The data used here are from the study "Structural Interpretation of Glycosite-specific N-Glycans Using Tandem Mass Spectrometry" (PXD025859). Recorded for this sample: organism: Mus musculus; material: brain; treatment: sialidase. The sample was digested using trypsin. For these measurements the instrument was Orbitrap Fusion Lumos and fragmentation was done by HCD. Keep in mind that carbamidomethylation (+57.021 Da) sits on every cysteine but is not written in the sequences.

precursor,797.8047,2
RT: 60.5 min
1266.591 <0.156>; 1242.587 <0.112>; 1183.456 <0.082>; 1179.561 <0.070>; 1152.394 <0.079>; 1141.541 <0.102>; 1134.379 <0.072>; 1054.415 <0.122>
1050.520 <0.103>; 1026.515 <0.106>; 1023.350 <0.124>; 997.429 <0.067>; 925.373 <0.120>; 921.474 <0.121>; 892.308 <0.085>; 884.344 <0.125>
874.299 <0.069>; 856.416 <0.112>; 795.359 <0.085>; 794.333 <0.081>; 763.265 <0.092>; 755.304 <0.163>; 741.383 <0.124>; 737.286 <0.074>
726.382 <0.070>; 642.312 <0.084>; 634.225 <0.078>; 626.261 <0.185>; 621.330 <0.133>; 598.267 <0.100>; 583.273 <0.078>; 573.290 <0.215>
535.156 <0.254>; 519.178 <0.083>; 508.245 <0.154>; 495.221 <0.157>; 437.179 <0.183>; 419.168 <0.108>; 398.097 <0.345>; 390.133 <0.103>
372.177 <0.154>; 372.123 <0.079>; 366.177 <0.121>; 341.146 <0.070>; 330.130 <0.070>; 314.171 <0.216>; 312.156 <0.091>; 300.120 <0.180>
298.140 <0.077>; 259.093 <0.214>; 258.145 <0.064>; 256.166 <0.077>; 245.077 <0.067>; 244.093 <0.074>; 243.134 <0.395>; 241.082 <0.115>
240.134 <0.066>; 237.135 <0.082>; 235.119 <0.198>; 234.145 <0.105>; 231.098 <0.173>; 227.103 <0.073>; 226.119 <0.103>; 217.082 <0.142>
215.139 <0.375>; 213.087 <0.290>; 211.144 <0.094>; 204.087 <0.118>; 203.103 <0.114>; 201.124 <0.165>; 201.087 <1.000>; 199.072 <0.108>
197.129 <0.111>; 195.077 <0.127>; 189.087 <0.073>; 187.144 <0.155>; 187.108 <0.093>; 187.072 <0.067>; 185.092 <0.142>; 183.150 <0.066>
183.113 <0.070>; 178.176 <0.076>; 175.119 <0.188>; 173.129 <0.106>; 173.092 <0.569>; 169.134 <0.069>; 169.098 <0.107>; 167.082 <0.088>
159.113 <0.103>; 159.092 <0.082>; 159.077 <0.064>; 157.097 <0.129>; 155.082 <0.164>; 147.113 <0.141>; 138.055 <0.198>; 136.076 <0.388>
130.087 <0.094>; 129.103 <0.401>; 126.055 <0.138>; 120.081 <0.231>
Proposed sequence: AELEEMEEVHPS(ph)D
Chance of being right: 98%
Modified residues: phosphorylation on S12 | Elemental formula: C62H96N15O30PS | Precursor error: +2.7 ppm | Explained intensity: 31% | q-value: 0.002 | Termini: one end was not made by the enzyme | Stretches of unproven order: A1-E2, P11-D13
Peak identities: {"173.092": "a2", "201.087": "b2", "300.120": "y3-H3PO4", "314.171": "b3", "366.177": "int. EVH", "372.123": "int. EEM-H2O", "372.177": "int. ELE", "390.133": "int. EEM", "398.097": "y3", "437.179": "y4-H3PO4", "495.221": "int. EEVH", "519.178": "int. EEME", "535.156": "y4", "634.225": "y5", "763.265": "y6", "794.333": "y7-H3PO4", "874.299": "y7-H2O", "892.308": "y7", "925.373": "y8-H3PO4", "1023.350": "y8", "1054.415": "y9-H3PO4", "1134.379": "y9-H2O", "1152.394": "y9", "1183.456": "y10-H3PO4"}